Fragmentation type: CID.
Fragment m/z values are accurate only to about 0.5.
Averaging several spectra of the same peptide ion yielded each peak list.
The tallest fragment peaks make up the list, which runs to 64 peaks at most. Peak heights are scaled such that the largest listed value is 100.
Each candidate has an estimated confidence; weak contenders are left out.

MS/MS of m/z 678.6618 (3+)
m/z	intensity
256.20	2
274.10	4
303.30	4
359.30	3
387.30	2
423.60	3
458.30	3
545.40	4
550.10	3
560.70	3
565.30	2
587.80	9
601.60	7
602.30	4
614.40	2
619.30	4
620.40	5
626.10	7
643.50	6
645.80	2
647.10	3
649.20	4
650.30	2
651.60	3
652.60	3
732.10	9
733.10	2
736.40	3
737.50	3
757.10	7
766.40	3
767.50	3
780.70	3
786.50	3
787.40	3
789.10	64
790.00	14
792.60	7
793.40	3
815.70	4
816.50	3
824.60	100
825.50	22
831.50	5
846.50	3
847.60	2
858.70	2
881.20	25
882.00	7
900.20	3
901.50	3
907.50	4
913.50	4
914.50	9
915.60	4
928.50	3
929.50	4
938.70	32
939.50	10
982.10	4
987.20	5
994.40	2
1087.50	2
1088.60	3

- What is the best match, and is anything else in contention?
  ASDLANM(+15.99)LLQDAGWNDKR
Reliability: confident

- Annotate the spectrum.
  {"y2": 303.30, "y7": 846.50, "y9^2": 545.40, "y12^2": 732.10, "y13^2": 789.10, "y14^2": 824.60, "y15^2": 881.20, "y15^3": 587.80, "y16^2": 938.70, "y17^2": 982.10, "b3": 274.10, "b4": 387.30, "b5": 458.30}